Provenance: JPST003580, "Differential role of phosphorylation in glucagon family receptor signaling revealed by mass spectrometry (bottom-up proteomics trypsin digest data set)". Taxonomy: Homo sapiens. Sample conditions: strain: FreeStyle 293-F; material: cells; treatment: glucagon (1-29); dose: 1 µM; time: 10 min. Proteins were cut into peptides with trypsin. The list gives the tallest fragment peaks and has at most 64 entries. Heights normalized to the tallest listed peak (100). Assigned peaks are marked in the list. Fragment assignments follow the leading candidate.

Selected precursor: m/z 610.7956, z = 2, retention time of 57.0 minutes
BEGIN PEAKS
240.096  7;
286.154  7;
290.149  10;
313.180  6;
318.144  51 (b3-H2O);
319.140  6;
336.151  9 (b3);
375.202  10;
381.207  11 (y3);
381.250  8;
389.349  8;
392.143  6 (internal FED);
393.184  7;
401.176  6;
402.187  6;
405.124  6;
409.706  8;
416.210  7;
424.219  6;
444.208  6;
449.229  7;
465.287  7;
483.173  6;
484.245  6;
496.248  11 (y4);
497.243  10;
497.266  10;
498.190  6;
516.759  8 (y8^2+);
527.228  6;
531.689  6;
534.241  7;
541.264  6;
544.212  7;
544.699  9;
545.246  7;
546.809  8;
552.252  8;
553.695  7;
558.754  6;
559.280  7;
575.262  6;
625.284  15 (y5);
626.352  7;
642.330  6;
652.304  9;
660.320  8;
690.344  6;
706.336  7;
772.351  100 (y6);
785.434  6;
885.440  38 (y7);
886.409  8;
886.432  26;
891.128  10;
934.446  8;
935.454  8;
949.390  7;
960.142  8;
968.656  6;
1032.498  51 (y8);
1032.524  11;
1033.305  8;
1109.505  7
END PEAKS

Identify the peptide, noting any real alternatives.
STFLFEDFSK
Match confidence: very strong
Next best: none

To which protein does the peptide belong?
Sigma intracellular receptor 2 (TMEM97, Q5BJF2), residues 116 to 125.

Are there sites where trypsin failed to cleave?
No.

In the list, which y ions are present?
y3, y4, y5, y6, y7 and y8.